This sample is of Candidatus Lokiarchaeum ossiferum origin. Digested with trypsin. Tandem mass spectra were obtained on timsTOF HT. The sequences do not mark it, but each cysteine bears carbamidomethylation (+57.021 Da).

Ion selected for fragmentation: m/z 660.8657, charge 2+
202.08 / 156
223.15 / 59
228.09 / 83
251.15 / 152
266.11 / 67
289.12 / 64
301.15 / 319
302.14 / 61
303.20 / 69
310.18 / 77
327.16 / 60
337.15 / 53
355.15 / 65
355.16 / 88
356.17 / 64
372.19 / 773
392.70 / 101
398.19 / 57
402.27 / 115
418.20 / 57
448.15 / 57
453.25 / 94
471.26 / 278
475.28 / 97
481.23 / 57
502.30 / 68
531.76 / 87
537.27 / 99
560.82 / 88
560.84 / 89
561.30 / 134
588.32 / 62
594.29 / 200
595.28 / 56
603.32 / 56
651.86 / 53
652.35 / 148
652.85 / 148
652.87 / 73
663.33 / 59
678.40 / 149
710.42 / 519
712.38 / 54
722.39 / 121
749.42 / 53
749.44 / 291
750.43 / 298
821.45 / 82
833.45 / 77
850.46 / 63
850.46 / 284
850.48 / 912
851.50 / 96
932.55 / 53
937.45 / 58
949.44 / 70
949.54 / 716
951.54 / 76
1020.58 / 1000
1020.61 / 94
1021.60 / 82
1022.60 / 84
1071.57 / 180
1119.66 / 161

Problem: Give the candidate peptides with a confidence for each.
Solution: SNVAVTAEFVRK
Chance of being right: 99%
Could also be: none close

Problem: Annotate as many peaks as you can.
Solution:
b2 202.08
b3 301.15
b4-NH3 355.16
b4 372.19
b5-H2O 453.25
b5 471.26
y8 2+ 475.28
prec-H2O 2+ 651.86
prec-NH3 2+ 652.35
y5 678.40
y6 749.44
y7-NH3 833.45
y7 850.48
y8 949.54
y9 1020.58
y10 1119.66

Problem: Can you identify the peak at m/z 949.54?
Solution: m/z 949.54 is y8: the last 8 residues (VTAEFVRK), charge 1+.